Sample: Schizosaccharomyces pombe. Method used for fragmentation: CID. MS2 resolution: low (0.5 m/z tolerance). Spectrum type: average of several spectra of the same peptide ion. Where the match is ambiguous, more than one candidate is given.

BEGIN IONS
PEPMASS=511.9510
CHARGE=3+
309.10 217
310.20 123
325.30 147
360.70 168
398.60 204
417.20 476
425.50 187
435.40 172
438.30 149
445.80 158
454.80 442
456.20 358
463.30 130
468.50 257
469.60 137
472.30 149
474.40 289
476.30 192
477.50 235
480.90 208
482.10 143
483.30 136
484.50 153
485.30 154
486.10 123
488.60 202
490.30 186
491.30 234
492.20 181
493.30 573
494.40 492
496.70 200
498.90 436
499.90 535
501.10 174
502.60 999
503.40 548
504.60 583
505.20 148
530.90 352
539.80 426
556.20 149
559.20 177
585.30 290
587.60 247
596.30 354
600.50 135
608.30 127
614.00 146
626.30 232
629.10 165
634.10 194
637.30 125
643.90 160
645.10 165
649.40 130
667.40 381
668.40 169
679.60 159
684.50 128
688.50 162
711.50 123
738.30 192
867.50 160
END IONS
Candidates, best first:
  ASAILGLGLAYSGANR (confident)
Modified residues: none
Molecular formula: C67H112N20O21
Theoretical neutral mass: 1532.8311 Da
Explained intensity: 22%
Cleavages seen: 7 of 15
Protein's organism: Schizosaccharomyces pombe
Residues the ladder does not order: A1-S2, A3-I4, G6-L7, G8-L9, Y11-S12, G13-R16
Fragment matches: y(4) 417.20, b(5)-H2O 438.30, y(9)++ 454.80, b(5) 456.20, y(11)++ 539.80, y(12)++ 596.30, b(7) 626.30, y(6) 667.40, y(6) 13C 668.40, y(14)++ 688.50, y(7) 738.30, b(10) 867.50